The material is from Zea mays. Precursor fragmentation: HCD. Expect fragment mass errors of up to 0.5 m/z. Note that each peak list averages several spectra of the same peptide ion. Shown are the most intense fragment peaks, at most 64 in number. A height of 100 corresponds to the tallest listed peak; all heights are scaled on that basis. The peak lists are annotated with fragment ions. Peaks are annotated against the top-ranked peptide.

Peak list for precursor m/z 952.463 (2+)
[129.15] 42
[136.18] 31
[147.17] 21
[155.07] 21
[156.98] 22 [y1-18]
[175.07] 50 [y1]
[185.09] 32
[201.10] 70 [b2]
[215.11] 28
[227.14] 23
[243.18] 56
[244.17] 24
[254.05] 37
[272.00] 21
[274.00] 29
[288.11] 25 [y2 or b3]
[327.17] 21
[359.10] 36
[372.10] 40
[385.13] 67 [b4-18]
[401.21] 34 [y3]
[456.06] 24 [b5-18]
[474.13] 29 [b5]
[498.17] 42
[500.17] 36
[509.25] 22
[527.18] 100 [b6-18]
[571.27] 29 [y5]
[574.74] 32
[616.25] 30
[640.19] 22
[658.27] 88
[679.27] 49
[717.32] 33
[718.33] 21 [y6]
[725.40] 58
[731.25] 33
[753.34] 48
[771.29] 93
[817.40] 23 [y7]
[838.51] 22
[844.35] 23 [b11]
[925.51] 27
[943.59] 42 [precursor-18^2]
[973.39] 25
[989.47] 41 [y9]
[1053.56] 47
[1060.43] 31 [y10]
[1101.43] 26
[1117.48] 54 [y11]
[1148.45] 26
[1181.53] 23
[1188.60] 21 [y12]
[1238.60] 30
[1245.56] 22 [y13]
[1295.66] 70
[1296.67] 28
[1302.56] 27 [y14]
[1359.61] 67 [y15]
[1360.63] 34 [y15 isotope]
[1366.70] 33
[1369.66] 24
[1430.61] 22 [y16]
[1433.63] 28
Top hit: AESDAAGGGAGAGDVM(ox)GLLLR
ID confidence: very high
PTMs: oxidation on M16 | Intensity explained: 38% | Bond coverage: 14 of 20 | Order taken from the database: A1-E2, S3-A5, G13-D14, G17-L18